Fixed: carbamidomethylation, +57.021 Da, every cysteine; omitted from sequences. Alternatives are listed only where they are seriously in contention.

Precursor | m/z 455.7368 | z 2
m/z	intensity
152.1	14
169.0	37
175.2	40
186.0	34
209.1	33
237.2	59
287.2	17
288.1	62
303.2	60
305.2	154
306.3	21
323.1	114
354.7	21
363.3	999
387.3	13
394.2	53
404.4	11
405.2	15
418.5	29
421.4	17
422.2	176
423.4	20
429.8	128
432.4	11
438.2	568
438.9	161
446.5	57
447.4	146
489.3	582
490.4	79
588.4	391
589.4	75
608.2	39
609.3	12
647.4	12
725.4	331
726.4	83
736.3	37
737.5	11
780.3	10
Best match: GQHVWQR
Match probability: 0.99
Modified residues: none
Molecular formula: C40H59N15O10
Theoretical neutral mass: 909.4569 Da
Mass error: +2.3 ppm
Cleavages seen: 5 of 6
Protein match: Metabotropic glutamate receptor 1 (Grm1, P97772)
Location: 906-912
Organism: Mus musculus
Observed mass: 909.459 Da
Order not shown by the fragments: G1-Q2
Assignments: 169.0 = b2-NH3 | 175.2 = y1 | 186.0 = b2 | 303.2 = y2 | 305.2 = b3-H2O | 323.1 = b3 | 363.3 = y5++ | 394.2 = a4 | 422.2 = b4 | 489.3 = y3 | 490.4 = y3 M+1 | 588.4 = y4 | 589.4 = y4 M+1 | 608.2 = b5 | 609.3 = b5 M+1 | 725.4 = y5 | 726.4 = y5 M+1 | 736.3 = b6 | 737.5 = b6 M+1

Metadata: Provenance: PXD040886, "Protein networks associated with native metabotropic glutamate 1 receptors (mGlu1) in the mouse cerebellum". This sample is of Mus musculus origin. Digestion was done with trypsin. Acquisition: CID on LTQ Orbitrap. Fragments were measured at unit resolution, so match them within 0.5 m/z.